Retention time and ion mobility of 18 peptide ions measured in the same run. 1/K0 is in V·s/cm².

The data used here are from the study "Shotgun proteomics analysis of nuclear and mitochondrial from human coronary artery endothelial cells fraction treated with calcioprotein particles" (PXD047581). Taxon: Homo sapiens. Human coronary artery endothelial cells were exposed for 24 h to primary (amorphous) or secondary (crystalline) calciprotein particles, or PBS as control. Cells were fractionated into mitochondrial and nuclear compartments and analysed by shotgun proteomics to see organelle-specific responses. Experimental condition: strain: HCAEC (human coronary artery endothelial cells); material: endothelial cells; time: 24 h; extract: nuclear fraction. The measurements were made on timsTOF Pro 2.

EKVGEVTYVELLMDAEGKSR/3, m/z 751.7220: 39.6 min, 1/K0 1.000
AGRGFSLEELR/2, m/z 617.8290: 22.1 min, 1/K0 0.934
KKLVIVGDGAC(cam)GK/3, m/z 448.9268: 9.4 min, 1/K0 0.766
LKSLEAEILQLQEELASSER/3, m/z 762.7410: 49.9 min, 1/K0 0.926
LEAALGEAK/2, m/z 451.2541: 12.8 min, 1/K0 0.793
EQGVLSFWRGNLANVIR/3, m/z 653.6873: 45.3 min, 1/K0 0.893
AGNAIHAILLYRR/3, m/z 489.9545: 21.4 min, 1/K0 0.785
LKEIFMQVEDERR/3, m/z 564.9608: 21.2 min, 1/K0 0.829
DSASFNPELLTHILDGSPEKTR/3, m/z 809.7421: 44.5 min, 1/K0 1.035
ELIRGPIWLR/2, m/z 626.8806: 33.3 min, 1/K0 0.947
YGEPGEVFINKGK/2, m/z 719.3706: 17.7 min, 1/K0 0.989
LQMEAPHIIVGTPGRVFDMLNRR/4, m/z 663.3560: 42.5 min, 1/K0 0.914
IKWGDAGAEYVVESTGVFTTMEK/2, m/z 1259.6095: 44.7 min, 1/K0 1.318
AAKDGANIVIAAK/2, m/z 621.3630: 12.5 min, 1/K0 0.947
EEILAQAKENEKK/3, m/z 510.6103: 8.7 min, 1/K0 0.808
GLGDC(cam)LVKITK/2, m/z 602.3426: 25.1 min, 1/K0 0.950
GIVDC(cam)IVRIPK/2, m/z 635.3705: 33.1 min, 1/K0 0.949
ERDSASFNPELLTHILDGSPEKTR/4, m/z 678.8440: 40.0 min, 1/K0 0.921